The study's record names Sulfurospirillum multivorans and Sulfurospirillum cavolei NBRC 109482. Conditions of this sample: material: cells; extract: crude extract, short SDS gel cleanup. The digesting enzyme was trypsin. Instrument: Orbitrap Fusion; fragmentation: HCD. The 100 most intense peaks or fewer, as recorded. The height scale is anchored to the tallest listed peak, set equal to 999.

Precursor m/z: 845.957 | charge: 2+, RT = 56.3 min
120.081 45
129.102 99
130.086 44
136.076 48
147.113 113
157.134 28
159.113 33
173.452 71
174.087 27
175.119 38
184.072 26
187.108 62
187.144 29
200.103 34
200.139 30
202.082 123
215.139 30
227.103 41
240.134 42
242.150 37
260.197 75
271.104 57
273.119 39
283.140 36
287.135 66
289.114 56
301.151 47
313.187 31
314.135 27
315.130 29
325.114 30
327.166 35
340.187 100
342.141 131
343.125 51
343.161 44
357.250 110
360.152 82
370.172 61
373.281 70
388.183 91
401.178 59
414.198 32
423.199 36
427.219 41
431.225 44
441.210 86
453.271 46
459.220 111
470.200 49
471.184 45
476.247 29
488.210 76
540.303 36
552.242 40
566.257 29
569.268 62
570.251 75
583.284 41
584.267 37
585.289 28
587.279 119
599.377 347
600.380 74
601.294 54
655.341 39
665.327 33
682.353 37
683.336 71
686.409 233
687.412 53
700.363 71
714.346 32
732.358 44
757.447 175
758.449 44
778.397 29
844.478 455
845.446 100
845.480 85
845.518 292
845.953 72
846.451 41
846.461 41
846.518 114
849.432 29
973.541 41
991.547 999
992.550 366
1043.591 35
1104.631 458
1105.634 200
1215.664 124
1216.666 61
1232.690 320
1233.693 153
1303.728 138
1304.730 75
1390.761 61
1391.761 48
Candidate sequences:
#1 VSNSAQIFSASPELIK - 0.99
Modifications: none
Molecular formula: C75H123N19O25
Intensity explained: 72%
Cleavages seen: 12 of 15
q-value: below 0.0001
Protein: Carboxymuconolactone decarboxylase-like domain-containing protein (SMUL_0058, A0AA86AIM3)
Taxon: Sulfurospirillum multivorans
Order not shown by the fragments: V1-S2, F8-S9, P12-E13
What each peak is: 120.081 F immonium; 129.102 y1-H2O; 130.086 y1-NH3; 147.113 y1; 159.113 a2; 174.087 int. SN-CO; 184.072 int. SN-H2O; 187.108 b2; 200.103 int. AQ; 202.082 int. SN; 227.103 int. PE; 242.150 int. QI; 260.197 y2; 271.104 int. SNS-H2O; 273.119 int. NSA; 283.140 b3-H2O; 287.135 int. SAQ; 289.114 int. SNS; 301.151 b3; 313.187 int. AQI; 314.135 int. SPE; 340.187 int. PEL; 343.161 int. SASP; 360.152 int. SNSA; 370.172 b4-H2O; 373.281 y3; 388.183 b4; 401.178 int. NSAQ; 427.219 int. SPEL; 431.225 a5; 441.210 b5-H2O; 453.271 int. PELI; 459.220 b5; 569.268 b6-H2O; 570.251 b6-NH3; 587.279 b6; 599.377 y5; 600.380 y5 isotope; 682.353 b7-H2O; 683.336 b7-NH3; 686.409 y6; 687.412 y6 isotope; 700.363 b7; 757.447 y7; 758.449 y7 isotope; 845.953 parent^2; 846.451 parent^2 isotope; 846.461 parent^2 isotope; 973.541 y9-H2O; 991.547 y9; 992.550 y9 isotope; 1104.631 y10; 1105.634 y10 isotope; 1215.664 y11-NH3; 1216.666 y11-NH3 isotope; 1232.690 y11; 1233.693 y11 isotope; 1303.728 y12; 1304.730 y12 isotope; 1390.761 y13; 1391.761 y13 isotope